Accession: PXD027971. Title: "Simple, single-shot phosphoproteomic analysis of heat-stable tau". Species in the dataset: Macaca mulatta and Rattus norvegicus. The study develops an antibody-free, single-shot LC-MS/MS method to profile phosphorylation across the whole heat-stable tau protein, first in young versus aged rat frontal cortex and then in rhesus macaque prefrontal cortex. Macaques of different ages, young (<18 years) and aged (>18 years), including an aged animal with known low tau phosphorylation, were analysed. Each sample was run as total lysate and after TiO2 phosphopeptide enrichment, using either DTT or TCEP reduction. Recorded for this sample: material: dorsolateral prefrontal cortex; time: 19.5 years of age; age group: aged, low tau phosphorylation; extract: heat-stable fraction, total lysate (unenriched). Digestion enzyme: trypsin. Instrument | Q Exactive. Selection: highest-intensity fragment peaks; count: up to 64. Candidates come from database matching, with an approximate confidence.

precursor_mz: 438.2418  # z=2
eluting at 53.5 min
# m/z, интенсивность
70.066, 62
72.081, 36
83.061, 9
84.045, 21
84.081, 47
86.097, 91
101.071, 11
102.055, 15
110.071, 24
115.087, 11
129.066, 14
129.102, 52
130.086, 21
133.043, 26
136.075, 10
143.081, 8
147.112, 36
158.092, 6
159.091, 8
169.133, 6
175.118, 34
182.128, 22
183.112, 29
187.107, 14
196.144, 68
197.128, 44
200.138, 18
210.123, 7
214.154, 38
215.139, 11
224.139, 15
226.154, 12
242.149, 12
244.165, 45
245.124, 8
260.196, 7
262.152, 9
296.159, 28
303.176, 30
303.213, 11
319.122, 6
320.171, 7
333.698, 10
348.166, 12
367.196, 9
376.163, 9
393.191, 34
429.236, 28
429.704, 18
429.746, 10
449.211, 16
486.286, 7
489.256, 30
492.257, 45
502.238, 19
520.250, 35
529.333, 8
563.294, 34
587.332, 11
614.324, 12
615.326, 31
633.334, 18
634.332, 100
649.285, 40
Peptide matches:
1. QIAAVMSR	99%
PTMs: none; Calculated mass: 874.4695 Da; Share of listed intensity explained: 37%; Observed mass: 874.469 Da
Fragment matches: 72.081 (V immonium), 84.045 (Q-NH3 immonium), 86.097 (L/I immonium), 101.071 (a1), 158.092 (y1-NH3), 175.118 (y1), 214.154 (a2), 224.139 (b2-H2O), 242.149 (b2), 245.124 (y2-NH3), 262.152 (y2), 296.159 (b3-NH3), 367.196 (b4-NH3), 376.163 (y3-NH3), 393.191 (y3), 429.236 (parent-H2O++), 492.257 (y4), 563.294 (y5), 634.332 (y6)